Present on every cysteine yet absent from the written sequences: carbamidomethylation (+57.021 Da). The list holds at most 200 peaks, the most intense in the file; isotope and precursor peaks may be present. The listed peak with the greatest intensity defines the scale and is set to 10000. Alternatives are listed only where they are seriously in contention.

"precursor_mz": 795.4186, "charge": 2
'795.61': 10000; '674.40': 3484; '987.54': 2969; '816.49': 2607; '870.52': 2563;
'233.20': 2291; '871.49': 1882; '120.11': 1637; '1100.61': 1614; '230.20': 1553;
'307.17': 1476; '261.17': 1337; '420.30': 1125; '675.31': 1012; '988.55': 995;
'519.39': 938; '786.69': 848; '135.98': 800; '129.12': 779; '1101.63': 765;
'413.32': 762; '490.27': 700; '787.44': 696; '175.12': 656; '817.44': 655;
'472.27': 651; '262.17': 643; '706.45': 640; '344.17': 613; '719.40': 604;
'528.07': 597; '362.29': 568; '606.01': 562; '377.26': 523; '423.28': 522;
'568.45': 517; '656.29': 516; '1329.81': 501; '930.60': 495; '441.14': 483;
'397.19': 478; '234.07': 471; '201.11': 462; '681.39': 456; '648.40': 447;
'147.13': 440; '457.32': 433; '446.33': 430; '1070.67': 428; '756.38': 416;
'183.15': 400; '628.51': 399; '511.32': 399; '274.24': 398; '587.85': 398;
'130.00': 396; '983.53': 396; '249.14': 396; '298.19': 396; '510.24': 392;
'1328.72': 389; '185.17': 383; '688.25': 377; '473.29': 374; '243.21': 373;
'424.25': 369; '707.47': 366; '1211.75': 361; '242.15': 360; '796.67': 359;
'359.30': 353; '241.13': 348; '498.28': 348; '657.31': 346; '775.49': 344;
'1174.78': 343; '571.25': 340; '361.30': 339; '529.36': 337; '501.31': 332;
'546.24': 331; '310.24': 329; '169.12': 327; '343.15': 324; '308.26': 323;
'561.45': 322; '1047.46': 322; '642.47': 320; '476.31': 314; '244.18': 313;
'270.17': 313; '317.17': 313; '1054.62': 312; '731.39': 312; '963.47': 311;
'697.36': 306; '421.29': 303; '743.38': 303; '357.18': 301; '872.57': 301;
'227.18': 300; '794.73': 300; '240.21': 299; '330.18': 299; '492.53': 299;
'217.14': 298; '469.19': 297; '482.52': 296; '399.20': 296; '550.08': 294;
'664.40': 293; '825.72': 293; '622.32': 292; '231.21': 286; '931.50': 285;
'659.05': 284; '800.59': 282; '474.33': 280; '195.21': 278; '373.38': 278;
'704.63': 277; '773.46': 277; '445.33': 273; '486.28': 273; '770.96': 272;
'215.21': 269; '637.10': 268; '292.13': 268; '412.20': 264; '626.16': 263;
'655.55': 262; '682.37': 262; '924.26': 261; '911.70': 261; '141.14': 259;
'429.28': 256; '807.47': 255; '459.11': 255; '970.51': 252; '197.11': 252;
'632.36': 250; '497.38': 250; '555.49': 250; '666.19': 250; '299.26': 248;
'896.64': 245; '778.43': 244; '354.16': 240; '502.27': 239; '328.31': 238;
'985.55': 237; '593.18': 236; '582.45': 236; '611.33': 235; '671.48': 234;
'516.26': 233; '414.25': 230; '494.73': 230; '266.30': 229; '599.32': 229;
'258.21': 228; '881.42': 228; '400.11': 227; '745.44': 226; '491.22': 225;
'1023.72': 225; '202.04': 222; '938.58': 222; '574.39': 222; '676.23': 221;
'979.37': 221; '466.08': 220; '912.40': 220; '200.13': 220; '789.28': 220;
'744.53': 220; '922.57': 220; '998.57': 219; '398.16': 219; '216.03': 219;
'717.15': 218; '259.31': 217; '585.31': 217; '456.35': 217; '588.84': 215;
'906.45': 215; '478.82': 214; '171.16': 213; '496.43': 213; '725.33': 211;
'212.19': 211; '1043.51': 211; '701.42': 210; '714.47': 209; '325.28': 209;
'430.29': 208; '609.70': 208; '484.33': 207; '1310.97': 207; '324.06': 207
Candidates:
1. LFTQIGNPAEVICK 99%
Explained intensity: 28% | Bonds covered: 12 of 13 | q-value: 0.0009 | From protein: UspA domain-containing protein (A0A913Y067) | Taxon: Exaiptasia diaphana | Neutral mass: 1588.823 Da
Fragment assignments: y(9) at 987.54; y(7) at 816.49; a(2) at 233.20; imm(F) at 120.11; y(10) at 1100.61; y(2) at 307.17; b(2) at 261.17; y(3) at 420.30; y(9) iso1 at 988.55; y(4) at 519.39; precursor-H2O++ at 786.69; y(1)-H2O at 129.12; y(10) iso1 at 1101.63; b(4) at 490.27; y(7) iso1 at 817.44; b(4)-H2O at 472.27; b(3)-H2O at 344.17; y(6) at 719.40; b(3) at 362.29; y(12) at 1329.81; y(8) at 930.60; y(5) at 648.40; y(1) at 147.13; b(2)-H2O at 243.21; y(4)-H2O at 501.31; b(6)-H2O at 642.47; y(3) iso1 at 421.29; y(8) iso1 at 931.50; y(9)-NH3 at 970.51; a(6) at 632.36; b(4) iso1 at 491.22; y(8)-H2O at 912.40; b(5)-H2O at 585.31; y(6)-H2O at 701.42

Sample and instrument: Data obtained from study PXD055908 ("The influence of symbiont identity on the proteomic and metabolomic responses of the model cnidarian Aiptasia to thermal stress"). organism=Exaiptasia diaphana. Sample details: material: host tissue fraction (symbionts removed). For digestion, trypsin was used. These are HCD spectra acquired on Orbitrap Fusion Lumos. Fragment m/z values are accurate only to about 0.5.